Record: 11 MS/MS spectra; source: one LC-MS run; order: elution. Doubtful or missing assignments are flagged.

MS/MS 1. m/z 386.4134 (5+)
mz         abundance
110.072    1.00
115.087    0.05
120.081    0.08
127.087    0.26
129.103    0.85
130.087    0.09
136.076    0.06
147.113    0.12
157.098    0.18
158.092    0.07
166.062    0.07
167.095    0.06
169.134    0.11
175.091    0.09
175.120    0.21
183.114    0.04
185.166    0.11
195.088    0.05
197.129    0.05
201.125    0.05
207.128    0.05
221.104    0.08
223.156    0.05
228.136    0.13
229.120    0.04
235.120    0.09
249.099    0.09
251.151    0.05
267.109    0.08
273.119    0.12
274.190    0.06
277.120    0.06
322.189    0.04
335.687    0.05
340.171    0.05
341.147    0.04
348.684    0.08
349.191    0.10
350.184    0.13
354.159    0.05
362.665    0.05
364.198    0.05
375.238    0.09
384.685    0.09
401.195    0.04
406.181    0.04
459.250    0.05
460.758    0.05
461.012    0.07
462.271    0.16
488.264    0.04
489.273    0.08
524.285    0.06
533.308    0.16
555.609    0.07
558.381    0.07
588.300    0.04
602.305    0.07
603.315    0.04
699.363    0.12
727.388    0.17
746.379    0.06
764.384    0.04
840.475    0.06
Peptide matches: unassigned

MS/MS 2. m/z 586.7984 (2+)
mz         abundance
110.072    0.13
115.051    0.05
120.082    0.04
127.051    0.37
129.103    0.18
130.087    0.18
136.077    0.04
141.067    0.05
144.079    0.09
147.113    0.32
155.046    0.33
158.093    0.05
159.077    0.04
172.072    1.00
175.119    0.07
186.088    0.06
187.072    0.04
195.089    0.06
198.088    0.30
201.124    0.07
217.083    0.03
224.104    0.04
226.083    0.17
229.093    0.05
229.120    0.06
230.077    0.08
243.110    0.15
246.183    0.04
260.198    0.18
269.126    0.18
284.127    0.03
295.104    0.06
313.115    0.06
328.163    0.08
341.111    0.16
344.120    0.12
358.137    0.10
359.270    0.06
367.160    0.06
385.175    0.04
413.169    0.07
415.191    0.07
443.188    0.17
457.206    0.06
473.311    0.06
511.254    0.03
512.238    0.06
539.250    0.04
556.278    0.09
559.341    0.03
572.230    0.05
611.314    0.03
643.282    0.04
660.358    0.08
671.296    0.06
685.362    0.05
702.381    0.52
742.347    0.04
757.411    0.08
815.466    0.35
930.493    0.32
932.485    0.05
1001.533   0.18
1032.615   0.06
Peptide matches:
1. GNADINN(deam)NVLK (0.55)
2. GNADIN(deam)NNVLK (0.35)
Matched peaks for the leading candidate:
- b2, 172.07
- y6, 702.38
- y7, 815.47
- b2-NH3, 155.05
- y8, 930.49
- y1, 147.11
- y9, 1001.53
- y1-H2O, 129.10
- y2, 260.20
- y1-NH3, 130.09
- b3-NH3, 226.08
- internal NN(deam)NV, 443.19
- b4-NH3, 341.11
- b3, 243.11
- internal NN(deam)N, 344.12
- b4, 358.14
- a2, 144.08
- internal NN(deam), 230.08
- internal DI-CO, 201.12
- internal NA, 186.09
- y4, 473.31
- internal INN(deam)N, 457.21
- internal DI, 229.12
- y3, 359.27
- internal NA-CO, 158.09
- internal AD, 187.07
- internal AD-CO, 159.08

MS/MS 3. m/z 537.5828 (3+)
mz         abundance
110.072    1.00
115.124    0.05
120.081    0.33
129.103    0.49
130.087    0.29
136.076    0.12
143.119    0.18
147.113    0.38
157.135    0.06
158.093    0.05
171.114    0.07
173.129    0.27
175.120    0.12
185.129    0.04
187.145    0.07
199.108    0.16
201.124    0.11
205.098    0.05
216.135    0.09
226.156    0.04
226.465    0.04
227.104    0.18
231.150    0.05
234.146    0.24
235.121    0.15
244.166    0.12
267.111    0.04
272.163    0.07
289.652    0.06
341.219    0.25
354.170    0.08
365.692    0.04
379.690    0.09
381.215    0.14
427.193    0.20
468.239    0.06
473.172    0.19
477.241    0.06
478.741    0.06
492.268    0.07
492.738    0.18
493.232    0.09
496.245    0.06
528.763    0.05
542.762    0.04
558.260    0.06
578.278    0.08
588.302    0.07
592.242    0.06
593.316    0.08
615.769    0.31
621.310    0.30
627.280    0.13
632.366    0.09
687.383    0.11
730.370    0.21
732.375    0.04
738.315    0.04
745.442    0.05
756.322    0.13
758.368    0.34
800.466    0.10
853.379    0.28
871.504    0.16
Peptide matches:
1. K(me)FMAEHPEMDFSK (0.80)
2. KFMAE(me)HPEMDFSK (0.05)
Matched peaks for the leading candidate:
- imm H, 110.07
- y1-H2O, 129.10
- y1, 147.11
- b6, 758.37
- imm F, 120.08
- b10 2+, 615.77
- b5, 621.31
- y1-NH3, 130.09
- y7, 853.38
- y2, 234.15
- a6, 730.37
- y7 2+, 427.19
- internal PEMD, 473.17
- internal PE, 227.10
- b8 2+, 492.74
- internal PE-CO, 199.11
- internal HP, 235.12
- y3, 381.22
- y6, 756.32
- y5, 627.28
- b6 2+, 379.69
- y2-H2O, 216.14
- a5, 593.32
- b4, 492.27
- y4, 496.25
- b9 2+, 558.26
- a1, 115.12
- internal EH, 267.11
- y6-H2O, 738.32

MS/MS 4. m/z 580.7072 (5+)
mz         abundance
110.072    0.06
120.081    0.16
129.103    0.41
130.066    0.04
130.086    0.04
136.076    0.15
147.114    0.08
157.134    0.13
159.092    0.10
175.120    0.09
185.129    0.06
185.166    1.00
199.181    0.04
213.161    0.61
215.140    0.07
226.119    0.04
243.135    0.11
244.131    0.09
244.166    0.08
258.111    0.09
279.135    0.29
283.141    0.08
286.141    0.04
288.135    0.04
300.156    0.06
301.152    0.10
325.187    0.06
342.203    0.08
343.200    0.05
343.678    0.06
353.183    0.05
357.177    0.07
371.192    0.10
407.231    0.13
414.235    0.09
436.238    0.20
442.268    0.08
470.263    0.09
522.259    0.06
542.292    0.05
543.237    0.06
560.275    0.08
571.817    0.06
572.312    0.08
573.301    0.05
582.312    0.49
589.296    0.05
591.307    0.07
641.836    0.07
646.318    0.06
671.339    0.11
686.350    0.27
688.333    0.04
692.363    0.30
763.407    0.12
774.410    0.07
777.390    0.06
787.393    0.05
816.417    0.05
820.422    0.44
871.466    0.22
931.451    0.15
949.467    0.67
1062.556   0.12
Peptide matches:
1. ALN(deam)DHHVLLEGTLLKPNM(ox)VTPGSNSPK (0.35)
2. ALNDHHVLLEGTLLKPNM(ox)VTPGSNSPK at M+1 (0.25)
3. ALNDHHVLLEGTLLKPN(deam)M(ox)VTPGSNSPK (0.10)
Matched peaks for the leading candidate:
- y1-H2O, 129.10
- y7, 686.35
- a2, 157.13
- y1, 147.11
- y2, 244.17
- b3, 300.16
- imm H, 110.07
- b2, 185.13
- y7 2+, 343.68
- y8, 787.39
- y6, 589.30
- y1-NH3, 130.09

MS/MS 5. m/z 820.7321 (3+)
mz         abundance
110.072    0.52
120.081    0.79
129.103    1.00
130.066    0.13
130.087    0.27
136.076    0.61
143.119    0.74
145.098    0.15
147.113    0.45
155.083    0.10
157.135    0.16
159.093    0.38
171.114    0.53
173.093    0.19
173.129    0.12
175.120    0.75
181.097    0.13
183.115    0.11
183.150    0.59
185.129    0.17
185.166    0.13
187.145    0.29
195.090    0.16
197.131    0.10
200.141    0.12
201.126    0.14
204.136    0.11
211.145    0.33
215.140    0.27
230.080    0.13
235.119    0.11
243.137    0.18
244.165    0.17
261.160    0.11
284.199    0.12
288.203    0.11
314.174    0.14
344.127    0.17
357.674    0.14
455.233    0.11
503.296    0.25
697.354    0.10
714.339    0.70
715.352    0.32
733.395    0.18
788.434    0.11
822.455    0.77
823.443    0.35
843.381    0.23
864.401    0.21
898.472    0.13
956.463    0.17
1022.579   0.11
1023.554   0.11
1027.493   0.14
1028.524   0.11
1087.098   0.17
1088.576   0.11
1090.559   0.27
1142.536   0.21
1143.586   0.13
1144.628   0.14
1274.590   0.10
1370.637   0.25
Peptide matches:
1. KFELQSPPYPMDALEPHMSSR (0.90)
Matched peaks:
- imm F, 120.08
- y1, 175.12
- y6, 714.34
- imm Y, 136.08
- imm H, 110.07
- b9, 1090.56
- y12, 1370.64
- y7, 843.38
- y10, 1142.54
- y15 2+, 864.40
- b6, 733.40
- y8, 956.46
- internal PMD, 344.13
- y6 2+, 357.67
- internal ALE, 314.17
- y9, 1027.49
- internal PPYP, 455.23

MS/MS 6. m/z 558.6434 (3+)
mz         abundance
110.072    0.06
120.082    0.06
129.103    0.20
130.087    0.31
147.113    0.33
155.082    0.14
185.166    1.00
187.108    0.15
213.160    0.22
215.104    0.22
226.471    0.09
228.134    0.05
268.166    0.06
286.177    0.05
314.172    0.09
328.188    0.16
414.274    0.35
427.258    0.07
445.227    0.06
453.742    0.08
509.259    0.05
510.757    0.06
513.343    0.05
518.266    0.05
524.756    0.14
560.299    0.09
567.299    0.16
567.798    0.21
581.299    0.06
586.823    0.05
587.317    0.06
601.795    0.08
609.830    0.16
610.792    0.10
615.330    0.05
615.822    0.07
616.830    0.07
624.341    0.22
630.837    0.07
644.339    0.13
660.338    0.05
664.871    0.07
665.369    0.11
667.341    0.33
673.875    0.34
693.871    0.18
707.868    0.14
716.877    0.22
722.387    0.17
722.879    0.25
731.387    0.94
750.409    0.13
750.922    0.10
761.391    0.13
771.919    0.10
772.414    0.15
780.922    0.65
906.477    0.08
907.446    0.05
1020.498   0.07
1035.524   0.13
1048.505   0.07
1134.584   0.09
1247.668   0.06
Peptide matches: no confident match

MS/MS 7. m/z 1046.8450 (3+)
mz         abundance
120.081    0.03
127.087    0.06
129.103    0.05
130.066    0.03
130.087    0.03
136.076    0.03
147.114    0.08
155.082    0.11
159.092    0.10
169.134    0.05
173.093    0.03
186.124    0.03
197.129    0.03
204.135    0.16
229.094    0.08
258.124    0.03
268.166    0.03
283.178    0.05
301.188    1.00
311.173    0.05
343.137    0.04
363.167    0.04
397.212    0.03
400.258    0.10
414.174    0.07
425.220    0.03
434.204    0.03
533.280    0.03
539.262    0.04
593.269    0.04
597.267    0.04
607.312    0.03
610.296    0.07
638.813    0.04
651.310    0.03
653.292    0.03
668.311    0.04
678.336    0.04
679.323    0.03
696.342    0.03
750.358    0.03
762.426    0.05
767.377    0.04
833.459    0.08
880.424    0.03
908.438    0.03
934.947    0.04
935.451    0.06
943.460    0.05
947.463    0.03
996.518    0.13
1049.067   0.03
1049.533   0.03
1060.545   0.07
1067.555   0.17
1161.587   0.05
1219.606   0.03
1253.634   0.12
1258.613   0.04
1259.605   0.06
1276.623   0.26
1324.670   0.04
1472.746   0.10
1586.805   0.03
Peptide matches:
1. GPLENLADHLTDPVNNNAWAYATNFVPGK (0.75)
Matched peaks:
- y3, 301.19
- b12, 1276.62
- y10, 1067.56
- y2, 204.14
- y9, 996.52
- y11, 1253.63
- b2, 155.08
- y4, 400.26
- b14, 1472.75
- imm W, 159.09
- y8, 833.46
- y1, 147.11
- internal NN, 229.09
- internal PVNNNA, 610.30
- b10, 1060.55
- internal NNNA, 414.17
- b18-NH3 2+ M+1, 935.45
- a2, 127.09
- b12-NH3, 1259.61
- y1-H2O, 129.10
- y3-H2O, 283.18
- b11, 1161.59
- internal PV-CO, 169.13
- internal PVN, 311.17
- b18 2+, 943.46
- y7, 762.43
- b12-H2O, 1258.61
- internal NNN, 343.14
- b18-NH3 2+, 934.95
- y12, 1324.67
- internal PVNNN, 539.26
- b12 2+, 638.81
- internal TNF, 363.17
- internal PV, 197.13
- b9, 947.46
- internal ATNF, 434.20
- internal AW, 258.12
- b3, 268.17
- b4, 397.21
- imm F, 120.08
- y1-NH3, 130.09
- internal AT, 173.09
- imm Y, 136.08
- b6-NH3, 607.31
- y2-H2O, 186.12
- b15, 1586.81

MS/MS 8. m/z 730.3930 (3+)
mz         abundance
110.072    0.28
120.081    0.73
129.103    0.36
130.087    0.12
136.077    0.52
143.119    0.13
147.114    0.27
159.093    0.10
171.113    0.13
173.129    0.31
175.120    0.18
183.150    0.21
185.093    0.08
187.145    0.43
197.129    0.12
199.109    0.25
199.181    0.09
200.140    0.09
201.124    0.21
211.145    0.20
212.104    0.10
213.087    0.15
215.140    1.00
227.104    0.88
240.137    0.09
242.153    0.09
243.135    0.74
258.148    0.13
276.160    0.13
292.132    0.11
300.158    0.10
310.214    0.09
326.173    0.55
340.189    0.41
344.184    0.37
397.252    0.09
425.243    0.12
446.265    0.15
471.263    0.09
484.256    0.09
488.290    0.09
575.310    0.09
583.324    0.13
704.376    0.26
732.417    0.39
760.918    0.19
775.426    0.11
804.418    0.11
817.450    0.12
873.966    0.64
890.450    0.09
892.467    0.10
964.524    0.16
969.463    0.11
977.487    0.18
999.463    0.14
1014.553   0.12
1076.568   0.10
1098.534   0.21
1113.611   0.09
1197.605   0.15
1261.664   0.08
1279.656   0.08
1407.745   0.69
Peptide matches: no confident match

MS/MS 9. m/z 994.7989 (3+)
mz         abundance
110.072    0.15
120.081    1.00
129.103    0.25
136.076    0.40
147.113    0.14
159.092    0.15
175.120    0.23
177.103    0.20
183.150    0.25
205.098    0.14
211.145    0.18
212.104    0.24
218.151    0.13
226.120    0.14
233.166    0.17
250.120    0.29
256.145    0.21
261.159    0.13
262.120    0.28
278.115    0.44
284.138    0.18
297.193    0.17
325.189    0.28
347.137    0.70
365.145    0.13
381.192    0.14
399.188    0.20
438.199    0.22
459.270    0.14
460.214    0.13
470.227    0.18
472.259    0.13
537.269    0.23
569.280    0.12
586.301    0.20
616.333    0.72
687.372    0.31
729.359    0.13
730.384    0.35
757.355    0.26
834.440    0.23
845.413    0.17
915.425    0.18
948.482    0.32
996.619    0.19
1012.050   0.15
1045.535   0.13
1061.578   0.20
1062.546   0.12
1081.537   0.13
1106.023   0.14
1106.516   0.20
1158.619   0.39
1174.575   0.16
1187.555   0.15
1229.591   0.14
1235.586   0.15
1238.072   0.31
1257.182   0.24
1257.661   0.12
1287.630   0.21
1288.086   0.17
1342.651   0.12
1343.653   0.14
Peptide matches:
1. GFGFVTYSSAEEVNNAIESLDGVDLNGR, carrying a sodium ion in place of a proton (+21.982 Da) at an undetermined site (0.40)
Matched peaks:
- imm F, 120.08
- imm Y, 136.08
- y7, 730.38
- y23 2+, 1238.07
- b3, 262.12
- y1, 175.12
- y21 2+ M+1, 1106.52
- a2, 177.10
- y8, 845.41
- y11, 1174.58
- y22 2+, 1187.56
- y4, 459.27
- b2, 205.10
- y21 2+, 1106.02
- y10, 1045.54

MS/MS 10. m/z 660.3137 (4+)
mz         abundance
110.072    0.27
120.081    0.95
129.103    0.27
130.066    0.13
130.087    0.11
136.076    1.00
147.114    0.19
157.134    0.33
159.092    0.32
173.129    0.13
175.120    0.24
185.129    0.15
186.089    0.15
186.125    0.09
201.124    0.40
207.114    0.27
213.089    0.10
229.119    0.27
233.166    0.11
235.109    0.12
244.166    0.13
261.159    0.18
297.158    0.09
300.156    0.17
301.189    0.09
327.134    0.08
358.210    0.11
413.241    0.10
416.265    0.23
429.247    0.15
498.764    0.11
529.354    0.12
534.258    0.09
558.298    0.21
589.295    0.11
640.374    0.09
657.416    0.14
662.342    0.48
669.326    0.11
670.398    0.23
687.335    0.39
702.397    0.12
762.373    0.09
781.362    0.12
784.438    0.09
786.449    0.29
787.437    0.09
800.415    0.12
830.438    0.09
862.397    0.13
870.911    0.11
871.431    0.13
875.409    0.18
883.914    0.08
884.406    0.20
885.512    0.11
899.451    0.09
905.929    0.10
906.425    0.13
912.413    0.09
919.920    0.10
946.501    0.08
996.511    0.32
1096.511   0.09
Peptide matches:
1. YANVTYADLFQLASATAIEEAGGPK + a calcium ion in place of two protons (+37.947 Da) (site open) (0.40)
Matched peaks:
- imm Y, 136.08
- imm F, 120.08
- y7, 687.34
- y1-H2O, 129.10
- a2, 207.11
- y6, 558.30
- y1, 147.11
- internal AGG, 186.09
- y5, 429.25
- y2, 244.17
- y8, 800.42
- b2, 235.11
- y4, 358.21
- y1-NH3, 130.09
- y7-H2O, 669.33
- y3, 301.19

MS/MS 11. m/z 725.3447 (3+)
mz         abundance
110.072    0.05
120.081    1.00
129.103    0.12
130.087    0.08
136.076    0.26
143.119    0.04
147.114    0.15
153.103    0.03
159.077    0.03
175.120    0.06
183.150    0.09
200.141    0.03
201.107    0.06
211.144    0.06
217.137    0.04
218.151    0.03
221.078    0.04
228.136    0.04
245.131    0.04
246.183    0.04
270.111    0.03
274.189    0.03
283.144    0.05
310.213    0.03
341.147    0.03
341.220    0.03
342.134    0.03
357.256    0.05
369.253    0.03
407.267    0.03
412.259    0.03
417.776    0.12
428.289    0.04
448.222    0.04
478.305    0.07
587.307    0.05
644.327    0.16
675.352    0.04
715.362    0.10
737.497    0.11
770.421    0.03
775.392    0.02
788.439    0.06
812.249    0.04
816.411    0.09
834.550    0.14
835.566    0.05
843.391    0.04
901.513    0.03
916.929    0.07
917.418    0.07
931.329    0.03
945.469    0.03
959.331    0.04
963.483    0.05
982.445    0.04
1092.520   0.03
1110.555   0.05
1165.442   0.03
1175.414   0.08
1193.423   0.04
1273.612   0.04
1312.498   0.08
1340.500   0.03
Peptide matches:
1. DGDEQMNFFSFPPIVAPIK with a sodium ion in place of a proton (+21.982 Da) (unlocalised) (0.20)
2. DGDEQMNFFSFPPLVAPIK plus a sodium ion in place of a proton (+21.982 Da), site not determined (0.20)
Matched peaks for the leading candidate:
- imm F, 120.08
- y1, 147.11
- y8, 834.55
- y8 2+, 417.78
- y1-H2O, 129.10
- y7, 737.50
- internal PI-CO, 183.15
- a11, 1312.50
- y1-NH3, 130.09
- b10-H2O, 1175.41
- internal PPIVA, 478.31
- internal PI, 211.14
- y3, 357.26
- b7, 812.25
- y4, 428.29
- internal FP, 245.13
- b8, 959.33
- b10, 1193.42
- internal PPIV, 407.27
- b11, 1340.50
- y7 2+, 369.25
- a8, 931.33
- internal PIV, 310.21

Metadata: The peptides come from proteins digested with trypsin. Note that fragmentation was by HCD.